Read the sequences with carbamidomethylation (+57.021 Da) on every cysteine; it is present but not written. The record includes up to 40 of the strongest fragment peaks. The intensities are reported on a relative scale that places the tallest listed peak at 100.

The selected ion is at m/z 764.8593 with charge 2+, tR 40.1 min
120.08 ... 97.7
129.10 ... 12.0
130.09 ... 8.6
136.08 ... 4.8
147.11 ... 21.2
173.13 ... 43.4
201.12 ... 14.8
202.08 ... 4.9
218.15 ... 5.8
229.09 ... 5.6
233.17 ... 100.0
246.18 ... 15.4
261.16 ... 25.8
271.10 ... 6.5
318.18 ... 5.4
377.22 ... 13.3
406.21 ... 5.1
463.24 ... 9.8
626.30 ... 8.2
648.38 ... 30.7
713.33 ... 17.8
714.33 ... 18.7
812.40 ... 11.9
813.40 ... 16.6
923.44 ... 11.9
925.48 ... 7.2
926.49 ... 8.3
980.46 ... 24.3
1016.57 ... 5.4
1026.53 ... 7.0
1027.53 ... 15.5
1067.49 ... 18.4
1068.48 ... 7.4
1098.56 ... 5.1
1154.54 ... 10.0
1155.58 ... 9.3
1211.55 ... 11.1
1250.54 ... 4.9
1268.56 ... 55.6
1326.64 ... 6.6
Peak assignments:
imm. F	120.08
y1-H2O	129.10
y1-NH3	130.09
y1	147.11
internal GGS	202.08
a2	233.17
y2	246.18
b2	261.16
b3	318.18
y3	377.22
y6	648.38
y8	923.44
y9	980.46
y10	1067.49
y12	1211.55
y13-H2O	1250.54
y13	1268.56
Call: FLGGSSGCN[+0.9840]GTLMVK [almost certain, 99%]
Modifications: deamidation on N9
Cleavages seen: 9 of 14
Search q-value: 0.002
Order taken from the database: F1-L2, G4-S5, C8-N9, G10-L12

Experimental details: The sample comes from Fusarium graminearum. Recorded for this sample: extract: stress granule-enriched fraction. Proteolysis was carried out with trypsin. Data were collected on Q Exactive.